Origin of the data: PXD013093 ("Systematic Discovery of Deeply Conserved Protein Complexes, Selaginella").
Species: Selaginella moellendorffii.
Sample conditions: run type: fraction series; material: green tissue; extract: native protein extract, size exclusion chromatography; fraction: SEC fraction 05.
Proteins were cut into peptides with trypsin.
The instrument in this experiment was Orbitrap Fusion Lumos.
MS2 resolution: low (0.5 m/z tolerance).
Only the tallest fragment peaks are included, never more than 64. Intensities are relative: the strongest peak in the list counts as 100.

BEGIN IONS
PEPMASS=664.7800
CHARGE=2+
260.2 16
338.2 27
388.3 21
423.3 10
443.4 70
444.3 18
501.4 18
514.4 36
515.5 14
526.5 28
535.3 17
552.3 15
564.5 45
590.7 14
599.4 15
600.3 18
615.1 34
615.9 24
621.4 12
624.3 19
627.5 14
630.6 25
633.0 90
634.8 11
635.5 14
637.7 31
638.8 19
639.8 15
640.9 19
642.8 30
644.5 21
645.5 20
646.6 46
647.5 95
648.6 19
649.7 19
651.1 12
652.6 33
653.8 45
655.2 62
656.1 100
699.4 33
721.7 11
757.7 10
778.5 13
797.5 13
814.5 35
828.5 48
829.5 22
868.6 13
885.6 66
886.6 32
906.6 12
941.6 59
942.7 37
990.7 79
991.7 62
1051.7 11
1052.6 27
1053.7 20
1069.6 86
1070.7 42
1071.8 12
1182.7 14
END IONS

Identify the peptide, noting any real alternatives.
  MQQLEM[+15.9949]EM[+15.9949]EK	0.99

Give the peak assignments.
260.2 = b2, 388.3 = b3, 423.3 = y3, 501.4 = b4, 535.3 = y4-NH3 or y8(2+), 552.3 = y4, 599.4 = y9(2+), 630.6 = b5, 656.1 = parent-H2O(2+), 699.4 = y5, 828.5 = y6, 829.5 = y6 13C, 906.6 = b7, 941.6 = y7, 942.7 = y7 13C, 1051.7 = y8-H2O, 1052.6 = y8-NH3, 1069.6 = y8, 1070.7 = y8 13C, 1182.7 = b9

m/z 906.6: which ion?
For m/z 906.6, the assignment is b7: the first 7 residues (MQQLEME), charge 1+.

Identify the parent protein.
histone acetyltransferase (SELMODRAFT_406065, D8R0K0), residues 1422 to 1431.

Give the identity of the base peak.
The ion at m/z 656.1 is parent-H2O(2+), corresponding to the whole peptide after loss of water.

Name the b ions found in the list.
b2, b3, b4, b5, b7 and b9.